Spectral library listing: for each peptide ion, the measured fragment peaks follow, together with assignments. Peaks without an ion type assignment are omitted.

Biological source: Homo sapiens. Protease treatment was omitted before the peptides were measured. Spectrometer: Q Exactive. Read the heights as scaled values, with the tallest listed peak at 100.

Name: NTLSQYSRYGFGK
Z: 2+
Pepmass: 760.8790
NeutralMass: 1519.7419
mass: [120.08,129.10,136.08,147.11,173.13,187.14,188.10,197.13,198.09,201.12,204.13,215.14,216.10,311.17,329.18,408.23,571.29,814.42,977.48,1088.53,1105.55,1175.56,1192.58,1305.66]
int: [36,24,18,5,7,9,22,7,16,13,13,6,40,10,8,5,6,22,43,15,24,16,100,26]
ion: ["Imm-F","y1-H2O","Imm-Y","y1","LS-CO internal","TL-CO internal","a2","TL-H2O internal","b2-H2O","LS internal","y2","TL internal","b2","b3-H2O","b3","y4","y5","y7","y8","y9-NH3","y9","y10-NH3","y10","y11"]
Estimated probability: 99%

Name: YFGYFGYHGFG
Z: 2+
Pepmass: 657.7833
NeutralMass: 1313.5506
mass: [110.07,120.08,136.08,195.09,205.10,283.14,301.13,311.14,342.16,358.15,368.16,399.18,415.17,417.19,425.18,505.22,580.25,637.27,784.34,947.41,1004.42,1151.49]
int: [21,45,100,10,5,52,4,12,3,6,12,4,4,25,3,4,4,7,10,2,14,3]
ion: ["Imm-H","Imm-F","Imm-Y","HG internal","y2-H2O","a2","YH internal","b2","HGF internal","GYH internal","b3","y4-H2O","GYHG internal","y4","GYFG internal","FGYH internal","y5","y6","y7","y8","y9","y10"]
Estimated probability: 99%